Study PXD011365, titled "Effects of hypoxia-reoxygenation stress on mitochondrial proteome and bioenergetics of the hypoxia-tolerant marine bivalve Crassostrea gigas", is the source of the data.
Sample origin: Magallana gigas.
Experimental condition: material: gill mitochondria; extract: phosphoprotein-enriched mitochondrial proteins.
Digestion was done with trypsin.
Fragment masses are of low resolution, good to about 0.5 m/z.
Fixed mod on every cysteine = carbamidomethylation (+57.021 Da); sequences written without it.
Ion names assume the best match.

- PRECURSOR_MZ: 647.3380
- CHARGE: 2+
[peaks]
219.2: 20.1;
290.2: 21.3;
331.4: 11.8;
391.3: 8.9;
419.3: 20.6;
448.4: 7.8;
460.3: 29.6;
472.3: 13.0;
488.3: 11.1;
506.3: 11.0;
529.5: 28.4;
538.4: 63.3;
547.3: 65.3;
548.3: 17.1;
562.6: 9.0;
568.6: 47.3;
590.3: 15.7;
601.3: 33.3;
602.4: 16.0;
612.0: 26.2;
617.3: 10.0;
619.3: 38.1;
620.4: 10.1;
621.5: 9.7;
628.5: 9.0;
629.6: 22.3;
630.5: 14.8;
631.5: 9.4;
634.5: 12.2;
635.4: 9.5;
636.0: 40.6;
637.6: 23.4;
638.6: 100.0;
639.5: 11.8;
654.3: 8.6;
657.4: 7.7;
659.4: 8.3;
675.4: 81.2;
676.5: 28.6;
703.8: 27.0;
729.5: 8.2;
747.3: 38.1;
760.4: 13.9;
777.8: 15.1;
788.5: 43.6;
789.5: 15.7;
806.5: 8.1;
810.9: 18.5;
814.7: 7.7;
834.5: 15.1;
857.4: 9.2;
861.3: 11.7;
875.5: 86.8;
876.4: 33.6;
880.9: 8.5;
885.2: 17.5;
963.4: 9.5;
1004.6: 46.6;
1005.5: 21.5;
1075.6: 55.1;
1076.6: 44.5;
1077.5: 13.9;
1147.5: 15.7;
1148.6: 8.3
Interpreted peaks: 460.3 = y4, 547.3 = y5 +S, 675.4 = y6 +Q, 788.5 = y7 +I, 875.5 = y8 +S, 1004.6 = y9 +E, 1075.6 = y10 +A, 538.4 = y10++, 612.0 = y11++ +F, 219.2 = b2 +AF, 290.2 = b3 +A, 419.3 = b4 +E, 506.3 = b5 +S, 619.3 = b6 +I, 747.3 = b7 +Q, 834.5 = b8 +S, 963.4 = b9 +E, 1147.5 = b11 +LA, 657.4 = y6-H2O, 488.3 = b5-H2O, 601.3 = b6-H2O, 391.3 = a4, 638.6 = p-H2O++, 548.3 = y5 M+1, 602.4 = b6-H2O M+1, 620.4 = b6 M+1, 676.5 = y6 M+1, 789.5 = y7 M+1, 876.4 = y8 M+1, 1005.5 = y9 M+1, 1148.6 = b11 M+1
Sequence: AFAESIQSELAK (99%)
Monoisotopic mass: 1292.6612 Da
Precursor error: +0.2 ppm
Matched intensity: 66%
Order not shown by the fragments: L10-A11